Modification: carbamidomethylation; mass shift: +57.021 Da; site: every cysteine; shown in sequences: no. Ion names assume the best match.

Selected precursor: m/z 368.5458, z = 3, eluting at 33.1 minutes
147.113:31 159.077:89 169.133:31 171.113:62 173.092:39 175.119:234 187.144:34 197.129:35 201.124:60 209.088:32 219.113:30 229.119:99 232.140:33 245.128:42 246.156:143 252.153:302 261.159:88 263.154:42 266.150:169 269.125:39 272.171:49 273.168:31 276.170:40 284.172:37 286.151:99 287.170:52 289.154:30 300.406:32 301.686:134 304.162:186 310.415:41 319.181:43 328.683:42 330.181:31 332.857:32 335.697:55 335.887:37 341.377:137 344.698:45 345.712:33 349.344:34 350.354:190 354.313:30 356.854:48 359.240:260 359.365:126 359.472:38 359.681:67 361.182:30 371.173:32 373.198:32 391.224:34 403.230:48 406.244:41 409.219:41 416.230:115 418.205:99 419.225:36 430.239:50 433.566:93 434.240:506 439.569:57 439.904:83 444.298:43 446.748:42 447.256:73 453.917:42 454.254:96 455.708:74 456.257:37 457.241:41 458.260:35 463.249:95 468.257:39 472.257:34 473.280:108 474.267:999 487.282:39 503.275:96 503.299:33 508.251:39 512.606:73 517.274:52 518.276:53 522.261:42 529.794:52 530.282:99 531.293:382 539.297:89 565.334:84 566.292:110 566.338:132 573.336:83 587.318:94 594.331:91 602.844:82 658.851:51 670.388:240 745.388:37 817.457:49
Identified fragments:
159.077  b2+
169.133  int(PV-CO)
175.119  y1+
197.129  int(PV)
201.124  int(DL-CO)
229.119  int(DL)
245.128  int(FP)
246.156  y2+
266.150  b5++
276.170  int(KF)
287.170  b3+
335.697  y6++
359.240  y3+
373.198  b7++
406.244  a4+
416.230  b4-H2O+
434.240  b4+
456.257  y4-H2O+
457.241  y4-NH3+
473.280  y8++
474.267  y4+
503.299  a5+
531.293  b5+
573.336  y5+
670.388  y6+
745.388  b7+
817.457  y7+
Assignment: SAKFPVDLAR (prob. 99%)
PTMs: none
Mass error: +1.9 ppm
Intensity explained: 46%
Backbone bonds with an ion: 8 of 9
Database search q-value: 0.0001
Source protein: Nucleoporin autopeptidase (TGME49_259640, A0A125YI50)
Residues: 2771-2780
Organism: Toxoplasma gondii
Neutral mass: 1102.616 Da
Residues the ladder does not order: S1-A2

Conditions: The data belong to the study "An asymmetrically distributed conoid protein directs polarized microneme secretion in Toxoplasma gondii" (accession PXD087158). Biological source: Toxoplasma gondii ME49. Biotinylated proteins enriched on streptavidin magnetic beads, separated by SDS-PAGE, in-gel reduced, alkylated and trypsin-digested; peptides analysed by LC-MS/MS on Orbitrap Astral and Orbitrap Eclipse. Experimental condition: extract: streptavidin enrichment of biotinylated proteins, in-gel tryptic digest. Digestion: trypsin.